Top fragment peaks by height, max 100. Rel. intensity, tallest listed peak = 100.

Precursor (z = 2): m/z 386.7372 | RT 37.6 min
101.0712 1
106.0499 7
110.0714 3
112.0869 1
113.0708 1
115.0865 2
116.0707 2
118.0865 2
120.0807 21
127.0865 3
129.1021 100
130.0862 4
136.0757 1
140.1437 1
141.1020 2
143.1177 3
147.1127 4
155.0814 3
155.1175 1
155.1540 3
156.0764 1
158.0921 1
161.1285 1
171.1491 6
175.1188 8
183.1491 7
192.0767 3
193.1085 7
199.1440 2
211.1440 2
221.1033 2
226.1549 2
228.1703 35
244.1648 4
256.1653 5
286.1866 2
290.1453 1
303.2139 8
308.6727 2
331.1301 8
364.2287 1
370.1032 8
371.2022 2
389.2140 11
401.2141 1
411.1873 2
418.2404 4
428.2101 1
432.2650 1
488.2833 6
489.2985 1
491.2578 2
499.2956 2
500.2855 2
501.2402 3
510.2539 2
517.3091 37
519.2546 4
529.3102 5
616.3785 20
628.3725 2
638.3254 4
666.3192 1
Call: (cam)-VVVAATR
P(correct): 85%
Modifications: carbamidomethylation on the N-terminus; Intensity explained: 57%; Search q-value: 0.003; Species: Homo sapiens; Observed mass: 771.460 Da; Residues whose order the peaks leave open: A4-T6
Annotated peaks: {"112.09": "R-NH3 immonium", "129.10": "a1", "158.09": "y1-NH3", "171.15": "internal-VV-CO", "175.12": "y1", "199.14": "internal-VV", "228.17": "a2", "256.17": "b2", "401.21": "y4-NH3", "418.24": "y4", "499.30": "y5-H2O", "500.29": "y5-NH3", "517.31": "y5", "616.38": "y6"}

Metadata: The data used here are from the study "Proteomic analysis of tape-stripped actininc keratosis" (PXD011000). Sample from Homo sapiens. The sample: material: skin stratum corneum (tape strip); clinical group: normal skin. Digest: trypsin. Fragmentation by HCD; spectra measured on Q Exactive.